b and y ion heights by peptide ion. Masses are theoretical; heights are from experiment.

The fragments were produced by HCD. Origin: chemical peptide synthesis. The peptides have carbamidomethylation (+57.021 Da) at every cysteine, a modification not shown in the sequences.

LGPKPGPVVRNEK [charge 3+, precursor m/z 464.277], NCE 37
147.113 999 y1
171.113 109 b2
268.166 100 b3
421.248 233 y7^2
449.759 240 y8^2
498.285 818 y9^2
546.299 86 y4
550.335 173 b6
562.333 197 y10^2
639.370 96 y12^2
645.368 396 y5
744.436 118 y6
841.489 164 y7
898.510 269 y8
995.563 801 y9

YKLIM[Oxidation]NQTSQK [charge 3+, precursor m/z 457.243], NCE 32
147.113 383 y1
181.605 7 y3^2
232.129 20 y4^2
259.670 6 b4^2
275.171 163 y2
292.166 445 b2
296.158 7 y5^2
333.188 55 b5^2
353.180 9 y6^2
362.203 589 y3
390.210 111 b6^2
405.250 322 b3
426.698 40 y7^2
454.239 16 b7^2
463.251 999 y4
483.240 22 y8^2
504.763 9 b8^2
518.334 239 b4
539.782 8 y9^2
591.310 142 y5
603.829 106 y10^2
665.369 142 b5
705.353 241 y6
779.412 44 b6
852.388 74 y7
907.471 14 b7
965.472 22 y8
1078.556 11 y9

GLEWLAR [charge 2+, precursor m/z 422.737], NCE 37
171.113 544 b2
175.119 942 y1
246.156 722 y2
359.240 798 y3
486.235 9 b4
545.319 999 y4
674.362 747 y5

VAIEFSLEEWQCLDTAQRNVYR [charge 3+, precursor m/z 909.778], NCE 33
171.113 581 b2
175.119 259 y1
284.197 229 b3
413.239 139 b4
504.273 408 y8^2
698.344 209 y11^2
762.373 160 y12^2
855.412 545 y13^2
889.467 122 b8
919.934 646 y14^2
984.455 746 y15^2
1007.538 232 y8
1040.997 395 y16^2
1084.513 608 y17^2
1158.047 999 y18^2
1222.569 739 y19^2
1279.111 181 y20^2

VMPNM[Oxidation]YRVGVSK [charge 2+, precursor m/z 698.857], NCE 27
147.113 20 y1
231.116 46 b2
234.145 32 y2
489.303 6 y5
583.803 999 y10^2
649.323 95 y11^2
808.468 18 y7
955.503 7 y8
1007.480 6 b8
1069.546 8 y9
1163.570 19 b10
1166.599 164 y10
1250.602 5 b11

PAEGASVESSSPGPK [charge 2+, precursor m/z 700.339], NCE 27
169.097 685 b2
244.166 70 y2
298.140 686 b3
301.187 45 y3
355.161 255 b4
426.198 636 b5
485.272 123 y5
513.230 226 b6
523.262 63 y11^2
572.304 145 y6
612.299 131 b7
616.294 152 y13^2
651.812 112 y14^2
659.336 444 y7
741.341 120 b8
788.378 903 y8
828.373 49 b9
887.447 454 y9
915.405 33 b10
974.479 999 y10
1002.437 47 b11
1045.516 229 y11
1102.537 607 y12
1156.512 18 b13
1231.580 515 y13
1302.617 181 y14

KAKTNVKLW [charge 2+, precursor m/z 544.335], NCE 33
200.139 188 b2
205.097 911 y1
318.181 578 y2
328.234 158 b3
385.748 316 b7^2
429.282 38 b4
442.290 999 b8^2
444.769 123 y7^2
446.276 198 y3
480.287 69 y8^2
543.325 89 b5
545.345 37 y4
642.393 748 b6
760.435 162 y6
770.488 481 b7
883.572 325 b8
888.530 166 y7
959.567 253 y8

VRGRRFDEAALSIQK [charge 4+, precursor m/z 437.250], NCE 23
147.113 237 y1
194.631 6 y3^2
209.138 9 b5^3
238.147 22 y4^2
275.171 64 y2
294.689 35 y5^2
296.503 999 b7^3
313.204 5 b5^2
339.518 199 b8^3
363.197 113 b9^3
386.876 245 b10^3
388.255 47 y3
424.570 212 b11^3
430.248 8 y8^2
444.252 56 b7^2
453.581 445 b12^3
475.287 193 y4
491.276 78 b13^3
508.773 10 b8^2
533.962 176 b14^3
544.291 30 b9^2
549.641 7 y14^3
579.810 134 b10^2
588.372 48 y5
636.352 47 b11^2
659.409 26 y6
679.868 99 b12^2
730.446 28 y7
736.410 121 b13^2
859.488 87 y8

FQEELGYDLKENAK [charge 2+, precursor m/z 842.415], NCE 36
147.113 125 y1
218.150 109 y2
276.134 999 b2
332.193 185 y3
405.177 378 b3
461.235 327 y4
519.267 52 y9^2
534.219 128 b4
575.809 38 y10^2
589.330 331 y5
640.330 10 y11^2
647.304 12 b5
702.414 392 y6
817.441 229 y7
980.505 146 y8
1037.526 630 y9
1150.610 234 y10
1279.653 106 y11
1408.695 143 y12

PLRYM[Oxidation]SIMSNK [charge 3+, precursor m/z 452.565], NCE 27
131.081 29 y2^2
147.113 264 y1
184.126 17 b3^2
211.144 72 b2
261.156 107 y2
265.658 19 b4^2
296.660 33 y5^2
339.176 153 b5^2
348.188 198 y3
367.245 78 b3
382.692 202 b6^2
439.234 188 b7^2
479.228 600 y4
504.754 66 b8^2
530.309 17 b4
548.270 44 b9^2
573.276 367 y9^2
592.312 87 y5
605.291 34 b10^2
629.818 999 y10^2
677.344 81 b5
679.344 93 y6
764.376 162 b6
877.460 182 b7
1008.501 33 b8
1095.533 22 b9

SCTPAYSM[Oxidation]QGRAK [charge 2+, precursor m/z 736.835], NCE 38
248.070 999 b2
349.118 227 b3
397.203 98 y7^2
431.272 201 y4
478.735 244 y8^2
514.253 244 y9^2
559.331 305 y5
562.779 579 y10^2
613.303 189 y11^2
706.366 193 y6
793.398 467 y7
956.462 494 y8
1027.499 316 y9
1124.552 845 y10
1225.599 112 y11

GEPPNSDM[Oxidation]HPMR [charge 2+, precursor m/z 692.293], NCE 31
175.119 32 y1
187.071 19 b2
403.212 18 y3
550.734 123 y9^2
599.261 999 y10^2
687.307 36 y5
889.365 24 y7
1003.408 31 y8
1100.461 71 y9